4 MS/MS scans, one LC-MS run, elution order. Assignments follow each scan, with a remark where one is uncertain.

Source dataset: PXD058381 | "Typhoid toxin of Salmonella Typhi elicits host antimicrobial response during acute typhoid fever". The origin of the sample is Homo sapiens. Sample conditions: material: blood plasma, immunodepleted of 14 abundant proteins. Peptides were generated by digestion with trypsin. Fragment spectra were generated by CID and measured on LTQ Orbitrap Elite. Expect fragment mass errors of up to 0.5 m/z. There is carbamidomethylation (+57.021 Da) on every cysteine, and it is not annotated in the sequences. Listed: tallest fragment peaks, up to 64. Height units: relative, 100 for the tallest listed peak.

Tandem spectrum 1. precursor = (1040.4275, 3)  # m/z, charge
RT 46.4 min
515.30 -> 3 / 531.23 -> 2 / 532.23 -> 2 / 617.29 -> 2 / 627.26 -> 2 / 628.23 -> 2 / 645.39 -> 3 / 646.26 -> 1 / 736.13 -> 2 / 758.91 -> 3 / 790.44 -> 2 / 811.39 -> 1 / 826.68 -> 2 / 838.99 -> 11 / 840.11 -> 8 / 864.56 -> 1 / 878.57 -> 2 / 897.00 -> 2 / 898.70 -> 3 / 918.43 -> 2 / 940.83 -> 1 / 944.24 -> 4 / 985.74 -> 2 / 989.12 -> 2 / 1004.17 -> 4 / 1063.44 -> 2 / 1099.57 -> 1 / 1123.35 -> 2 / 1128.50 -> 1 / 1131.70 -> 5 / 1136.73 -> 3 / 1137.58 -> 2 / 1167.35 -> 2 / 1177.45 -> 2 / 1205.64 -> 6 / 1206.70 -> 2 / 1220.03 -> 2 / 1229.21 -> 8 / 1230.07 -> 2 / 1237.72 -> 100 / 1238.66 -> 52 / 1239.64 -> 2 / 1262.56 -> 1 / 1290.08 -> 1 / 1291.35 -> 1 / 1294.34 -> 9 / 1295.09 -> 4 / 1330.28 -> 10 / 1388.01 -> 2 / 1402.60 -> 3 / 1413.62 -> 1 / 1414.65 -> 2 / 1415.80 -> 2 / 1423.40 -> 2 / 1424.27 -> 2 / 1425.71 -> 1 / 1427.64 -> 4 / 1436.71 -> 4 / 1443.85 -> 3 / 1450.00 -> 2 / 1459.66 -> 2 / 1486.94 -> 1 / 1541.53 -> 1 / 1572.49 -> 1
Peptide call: SCVNAIPDQCSPLPCNEDGYM[Oxidation]SCKDGK as its M+1 isotope (confidence 40%); else SCVNAIPDQCSPLPCN[Deamidated]EDGYM[Oxidation]SCKDGK (confidence 25%); else SCVNAIPDQ[Deamidated]CSPLPCNEDGYM[Oxidation]SCKDGK (confidence 10%)
Precursor neutral mass: 3118.261 Da (M+1 peak)
Ions assigned (best match):
515.30 -> 3 "b5-NH3" / 531.23 -> 2 "y9++" / 532.23 -> 2 "?" / 617.29 -> 2 "?" / 627.26 -> 2 "?" / 628.23 -> 2 "b6-NH3" / 645.39 -> 3 "b6" / 646.26 -> 1 "b6 M+1" / 736.13 -> 2 "?" / 758.91 -> 3 "?" / 790.44 -> 2 "?" / 811.39 -> 1 "?" / 826.68 -> 2 "?" / 838.99 -> 11 "y14++" / 840.11 -> 8 "?" / 864.56 -> 1 "?" / 878.57 -> 2 "?" / 897.00 -> 2 "?" / 898.70 -> 3 "?" / 918.43 -> 2 "?" / 940.83 -> 1 "?" / 944.24 -> 4 "?" / 985.74 -> 2 "?" / 989.12 -> 2 "?" / 1004.17 -> 4 "?" / 1063.44 -> 2 "?" / 1099.57 -> 1 "?" / 1123.35 -> 2 "?" / 1128.50 -> 1 "?" / 1131.70 -> 5 "y19++" / 1136.73 -> 3 "?" / 1137.58 -> 2 "?" / 1167.35 -> 2 "?" / 1177.45 -> 2 "?" / 1205.64 -> 6 "?" / 1206.70 -> 2 "?" / 1220.03 -> 2 "?" / 1229.21 -> 8 "?" / 1230.07 -> 2 "?" / 1237.72 -> 100 "y21++" / 1238.66 -> 52 "?" / 1239.64 -> 2 "?" / 1262.56 -> 1 "?" / 1290.08 -> 1 "?" / 1291.35 -> 1 "?" / 1294.34 -> 9 "y22++" / 1295.09 -> 4 "?" / 1330.28 -> 10 "?" / 1388.01 -> 2 "?" / 1402.60 -> 3 "y12-NH3" / 1413.62 -> 1 "?" / 1414.65 -> 2 "?" / 1415.80 -> 2 "?" / 1423.40 -> 2 "?" / 1424.27 -> 2 "?" / 1425.71 -> 1 "?" / 1427.64 -> 4 "?" / 1436.71 -> 4 "?" / 1443.85 -> 3 "?" / 1450.00 -> 2 "?" / 1459.66 -> 2 "?" / 1486.94 -> 1 "?" / 1541.53 -> 1 "?" / 1572.49 -> 1 "?"

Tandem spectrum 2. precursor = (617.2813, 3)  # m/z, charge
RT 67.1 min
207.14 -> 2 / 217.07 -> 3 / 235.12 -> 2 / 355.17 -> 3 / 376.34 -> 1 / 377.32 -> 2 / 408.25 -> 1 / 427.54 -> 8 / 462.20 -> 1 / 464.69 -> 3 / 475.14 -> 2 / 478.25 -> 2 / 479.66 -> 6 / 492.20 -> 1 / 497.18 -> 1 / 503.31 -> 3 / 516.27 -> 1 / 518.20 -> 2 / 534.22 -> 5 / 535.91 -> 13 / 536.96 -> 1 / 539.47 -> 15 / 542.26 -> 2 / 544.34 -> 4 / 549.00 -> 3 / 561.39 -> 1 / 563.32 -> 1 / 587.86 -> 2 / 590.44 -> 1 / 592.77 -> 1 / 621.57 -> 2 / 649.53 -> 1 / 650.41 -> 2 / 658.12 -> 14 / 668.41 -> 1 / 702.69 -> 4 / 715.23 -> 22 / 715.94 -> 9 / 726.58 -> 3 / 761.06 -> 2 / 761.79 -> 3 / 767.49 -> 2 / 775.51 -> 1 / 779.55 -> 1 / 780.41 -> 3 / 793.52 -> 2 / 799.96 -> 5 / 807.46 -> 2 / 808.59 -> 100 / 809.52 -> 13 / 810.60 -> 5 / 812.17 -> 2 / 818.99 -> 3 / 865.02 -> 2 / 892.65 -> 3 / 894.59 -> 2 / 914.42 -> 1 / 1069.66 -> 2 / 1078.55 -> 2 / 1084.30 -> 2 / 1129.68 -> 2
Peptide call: AYWDIMISNHQN[Deamidated]SNR (confidence 30%); else AYWDIMISN[Deamidated]HQNSNR (confidence 25%); else AYWDIMISNHQNSN[Deamidated]R (confidence 25%); else AYWDIMISNHQ[Deamidated]NSNR (confidence 10%)
The fragments leave the site open.
From protein: Serum amyloid A-4 protein (SAA4, P35542) | Precursor neutral mass: 1848.822 Da
Ions assigned (best match):
207.14 -> 2 "a2" / 217.07 -> 3 "b2-H2O" / 235.12 -> 2 "b2" / 355.17 -> 3 "?" / 376.34 -> 1 "?" / 377.32 -> 2 "?" / 408.25 -> 1 "?" / 427.54 -> 8 "?" / 462.20 -> 1 "?" / 464.69 -> 3 "?" / 475.14 -> 2 "?" / 478.25 -> 2 "?" / 479.66 -> 6 "?" / 492.20 -> 1 "?" / 497.18 -> 1 "?" / 503.31 -> 3 "?" / 516.27 -> 1 "?" / 518.20 -> 2 "?" / 534.22 -> 5 "?" / 535.91 -> 13 "y9++" / 536.96 -> 1 "?" / 539.47 -> 15 "y13+++ or b9-NH3++" / 542.26 -> 2 "?" / 544.34 -> 4 "?" / 549.00 -> 3 "?" / 561.39 -> 1 "?" / 563.32 -> 1 "?" / 587.86 -> 2 "?" / 590.44 -> 1 "?" / 592.77 -> 1 "?" / 621.57 -> 2 "?" / 649.53 -> 1 "?" / 650.41 -> 2 "?" / 658.12 -> 14 "y11++" / 668.41 -> 1 "?" / 702.69 -> 4 "?" / 715.23 -> 22 "y12++" / 715.94 -> 9 "?" / 726.58 -> 3 "?" / 761.06 -> 2 "?" / 761.79 -> 3 "?" / 767.49 -> 2 "?" / 775.51 -> 1 "?" / 779.55 -> 1 "?" / 780.41 -> 3 "b6" / 793.52 -> 2 "?" / 799.96 -> 5 "?" / 807.46 -> 2 "?" / 808.59 -> 100 "y13++" / 809.52 -> 13 "?" / 810.60 -> 5 "?" / 812.17 -> 2 "?" / 818.99 -> 3 "?" / 865.02 -> 2 "?" / 892.65 -> 3 "?" / 894.59 -> 2 "?" / 914.42 -> 1 "?" / 1069.66 -> 2 "?" / 1078.55 -> 2 "?" / 1084.30 -> 2 "?" / 1129.68 -> 2 "?"

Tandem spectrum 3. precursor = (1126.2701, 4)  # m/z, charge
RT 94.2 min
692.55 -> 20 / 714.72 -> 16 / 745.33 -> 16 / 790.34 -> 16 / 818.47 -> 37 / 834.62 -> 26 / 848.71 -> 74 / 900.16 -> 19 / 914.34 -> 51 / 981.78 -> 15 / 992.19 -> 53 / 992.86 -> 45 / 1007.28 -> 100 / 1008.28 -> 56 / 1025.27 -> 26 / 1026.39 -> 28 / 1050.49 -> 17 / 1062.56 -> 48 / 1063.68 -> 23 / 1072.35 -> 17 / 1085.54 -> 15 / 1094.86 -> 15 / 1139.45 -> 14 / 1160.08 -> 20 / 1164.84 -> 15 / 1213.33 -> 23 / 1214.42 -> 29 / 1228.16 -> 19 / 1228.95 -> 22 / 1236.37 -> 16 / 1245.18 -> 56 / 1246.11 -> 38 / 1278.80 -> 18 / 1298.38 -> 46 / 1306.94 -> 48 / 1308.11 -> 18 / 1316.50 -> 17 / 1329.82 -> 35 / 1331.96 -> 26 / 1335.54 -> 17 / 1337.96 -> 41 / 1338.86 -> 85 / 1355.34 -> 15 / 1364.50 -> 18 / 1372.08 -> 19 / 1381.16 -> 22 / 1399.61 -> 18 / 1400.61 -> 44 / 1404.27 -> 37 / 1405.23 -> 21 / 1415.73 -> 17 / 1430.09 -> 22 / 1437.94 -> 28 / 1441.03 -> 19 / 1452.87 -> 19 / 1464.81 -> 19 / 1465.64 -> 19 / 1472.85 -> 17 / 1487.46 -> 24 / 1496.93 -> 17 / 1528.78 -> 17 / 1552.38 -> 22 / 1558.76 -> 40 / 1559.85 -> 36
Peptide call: RDTANLFPQTSLTLHMWPDTEGTFNVECLTTDHYTGGM[Oxidation]K as its M+1 isotope (confidence 35%)
Precursor neutral mass: 4501.051 Da (M+1 peak)
Ions assigned:
692.55 -> 20 "?" / 714.72 -> 16 "?" / 745.33 -> 16 "?" / 790.34 -> 16 "?" / 818.47 -> 37 "b7" / 834.62 -> 26 "?" / 848.71 -> 74 "b15++" / 900.16 -> 19 "?" / 914.34 -> 51 "b16++" / 981.78 -> 15 "?" / 992.19 -> 53 "?" / 992.86 -> 45 "?" / 1007.28 -> 100 "b17++ or y9-H2O" / 1008.28 -> 56 "?" / 1025.27 -> 26 "y9" / 1026.39 -> 28 "b9-NH3" / 1050.49 -> 17 "?" / 1062.56 -> 48 "?" / 1063.68 -> 23 "?" / 1072.35 -> 17 "?" / 1085.54 -> 15 "?" / 1094.86 -> 15 "?" / 1139.45 -> 14 "y20++" / 1160.08 -> 20 "?" / 1164.84 -> 15 "?" / 1213.33 -> 23 "?" / 1214.42 -> 29 "?" / 1228.16 -> 19 "b21++" / 1228.95 -> 22 "?" / 1236.37 -> 16 "?" / 1245.18 -> 56 "y22++" / 1246.11 -> 38 "?" / 1278.80 -> 18 "?" / 1298.38 -> 46 "?" / 1306.94 -> 48 "b23++" / 1308.11 -> 18 "?" / 1316.50 -> 17 "?" / 1329.82 -> 35 "?" / 1331.96 -> 26 "?" / 1335.54 -> 17 "?" / 1337.96 -> 41 "y23++" / 1338.86 -> 85 "?" / 1355.34 -> 15 "?" / 1364.50 -> 18 "?" / 1372.08 -> 19 "?" / 1381.16 -> 22 "?" / 1399.61 -> 18 "y12" / 1400.61 -> 44 "?" / 1404.27 -> 37 "?" / 1405.23 -> 21 "?" / 1415.73 -> 17 "?" / 1430.09 -> 22 "?" / 1437.94 -> 28 "b25++" / 1441.03 -> 19 "?" / 1452.87 -> 19 "?" / 1464.81 -> 19 "?" / 1465.64 -> 19 "?" / 1472.85 -> 17 "?" / 1487.46 -> 24 "b26++" / 1496.93 -> 17 "?" / 1528.78 -> 17 "y26++ or y13" / 1552.38 -> 22 "?" / 1558.76 -> 40 "b14" / 1559.85 -> 36 "b14 M+1"

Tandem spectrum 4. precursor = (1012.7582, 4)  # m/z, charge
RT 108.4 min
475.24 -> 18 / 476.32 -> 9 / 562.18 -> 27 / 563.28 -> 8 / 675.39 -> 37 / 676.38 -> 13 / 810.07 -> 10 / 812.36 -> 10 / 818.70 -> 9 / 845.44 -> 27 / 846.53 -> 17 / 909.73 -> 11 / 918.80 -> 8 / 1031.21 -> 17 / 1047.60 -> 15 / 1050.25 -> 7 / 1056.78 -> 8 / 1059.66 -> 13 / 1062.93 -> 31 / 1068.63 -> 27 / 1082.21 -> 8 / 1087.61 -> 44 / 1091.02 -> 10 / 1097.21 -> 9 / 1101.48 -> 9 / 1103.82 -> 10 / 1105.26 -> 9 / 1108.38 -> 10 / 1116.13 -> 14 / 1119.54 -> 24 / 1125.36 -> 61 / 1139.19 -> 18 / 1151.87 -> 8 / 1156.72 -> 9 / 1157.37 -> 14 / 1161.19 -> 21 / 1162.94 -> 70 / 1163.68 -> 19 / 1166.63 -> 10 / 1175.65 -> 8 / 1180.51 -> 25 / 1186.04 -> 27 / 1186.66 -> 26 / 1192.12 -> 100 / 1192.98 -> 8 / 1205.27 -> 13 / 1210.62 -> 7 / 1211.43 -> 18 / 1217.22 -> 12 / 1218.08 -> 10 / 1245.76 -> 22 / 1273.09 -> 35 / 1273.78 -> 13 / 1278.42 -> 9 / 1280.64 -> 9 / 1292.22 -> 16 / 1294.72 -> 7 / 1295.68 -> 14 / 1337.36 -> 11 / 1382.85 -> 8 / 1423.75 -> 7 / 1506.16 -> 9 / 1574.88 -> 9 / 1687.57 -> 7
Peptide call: LKDPVKMGPTVSPICLPGTSSDYNLMDGDLGLISGWGR as its M+1 isotope (confidence 85%)
Backbone bonds with an ion: 9 of 37 | From protein: Complement C1s subcomponent (C1S, P09871) | Precursor neutral mass: 4047.004 Da (M+1 peak)
Ions assigned:
475.24 -> 18 "y4" / 476.32 -> 9 "?" / 562.18 -> 27 "y5" / 563.28 -> 8 "y5 M+1" / 675.39 -> 37 "y6" / 676.38 -> 13 "y6 M+1" / 810.07 -> 10 "?" / 812.36 -> 10 "b15++ or b7" / 818.70 -> 9 "?" / 845.44 -> 27 "y8" / 846.53 -> 17 "y8 M+1" / 909.73 -> 11 "?" / 918.80 -> 8 "?" / 1031.21 -> 17 "b20-H2O++" / 1047.60 -> 15 "?" / 1050.25 -> 7 "?" / 1056.78 -> 8 "?" / 1059.66 -> 13 "?" / 1062.93 -> 31 "?" / 1068.63 -> 27 "?" / 1082.21 -> 8 "?" / 1087.61 -> 44 "b31+++" / 1091.02 -> 10 "?" / 1097.21 -> 9 "?" / 1101.48 -> 9 "?" / 1103.82 -> 10 "?" / 1105.26 -> 9 "?" / 1108.38 -> 10 "?" / 1116.13 -> 14 "?" / 1119.54 -> 24 "?" / 1125.36 -> 61 "b32+++" / 1139.19 -> 18 "?" / 1151.87 -> 8 "?" / 1156.72 -> 9 "?" / 1157.37 -> 14 "?" / 1161.19 -> 21 "?" / 1162.94 -> 70 "b33+++" / 1163.68 -> 19 "?" / 1166.63 -> 10 "b11" / 1175.65 -> 8 "?" / 1180.51 -> 25 "?" / 1186.04 -> 27 "?" / 1186.66 -> 26 "?" / 1192.12 -> 100 "?" / 1192.98 -> 8 "?" / 1205.27 -> 13 "?" / 1210.62 -> 7 "b35+++" / 1211.43 -> 18 "?" / 1217.22 -> 12 "?" / 1218.08 -> 10 "?" / 1245.76 -> 22 "y12" / 1273.09 -> 35 "b36+++" / 1273.78 -> 13 "?" / 1278.42 -> 9 "?" / 1280.64 -> 9 "?" / 1292.22 -> 16 "?" / 1294.72 -> 7 "?" / 1295.68 -> 14 "?" / 1337.36 -> 11 "?" / 1382.85 -> 8 "?" / 1423.75 -> 7 "?" / 1506.16 -> 9 "?" / 1574.88 -> 9 "?" / 1687.57 -> 7 "?"